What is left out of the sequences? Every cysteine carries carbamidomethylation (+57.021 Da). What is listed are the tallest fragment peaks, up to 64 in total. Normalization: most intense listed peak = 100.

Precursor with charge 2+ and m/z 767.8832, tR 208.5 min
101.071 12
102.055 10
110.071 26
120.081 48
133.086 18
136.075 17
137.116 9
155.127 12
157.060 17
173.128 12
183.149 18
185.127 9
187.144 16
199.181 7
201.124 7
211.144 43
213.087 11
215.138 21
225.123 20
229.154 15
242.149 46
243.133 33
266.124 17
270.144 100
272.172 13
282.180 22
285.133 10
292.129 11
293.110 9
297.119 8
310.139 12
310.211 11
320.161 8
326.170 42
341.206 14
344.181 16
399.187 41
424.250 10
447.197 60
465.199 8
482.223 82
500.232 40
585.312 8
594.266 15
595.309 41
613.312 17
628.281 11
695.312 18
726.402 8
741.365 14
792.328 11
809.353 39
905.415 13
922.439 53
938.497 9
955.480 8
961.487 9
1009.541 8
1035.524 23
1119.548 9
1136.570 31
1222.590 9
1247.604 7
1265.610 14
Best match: (ac)-NIETIINTFHQY
Est. probability: 99%
Modifications: acetylation on the N-terminus
Elemental formula: C70H103N17O22
Monoisotopic mass: 1533.7464 Da
Intensity explained: 75%
Bonds covered: 10 of 11
From protein: Protein S100-A9 (S100A9, P06702)
Residues the ladder does not order: Q11-Y12
Peaks accounted for: 270.144 b2; 482.223 b4-H2O; 447.197 y3; 922.439 y7; 120.081 immonium F; 242.149 a2; 326.170 int(IET-H2O); 595.309 b5-H2O; 399.187 b3; 500.232 b4; 809.353 y6; 243.133 int(IE); 1136.570 y9; 110.071 immonium H; 1035.524 y8; 215.138 int(TI); 225.123 int(IE-H2O); 695.312 y5; 136.075 immonium Y; 613.312 b5; 157.060 b1; 266.124 int(HQ); 187.144 int(TI-CO); 344.181 int(IET); 594.266 y4; 1265.610 y10; 905.415 y7-NH3; 101.071 immonium Q; 310.139 y2; 292.129 y2-H2O; 792.328 y6-NH3; 102.055 immonium E; 285.133 int(FH); 1119.548 y9-NH3; 293.110 y2-NH3; 726.402 b6; 1247.604 y10-H2O

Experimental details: Organism of origin: Homo sapiens. The sample: material: breast tumour tissue (FFPE) spiked with super-SILAC mix. Which fragmentation method? HCD.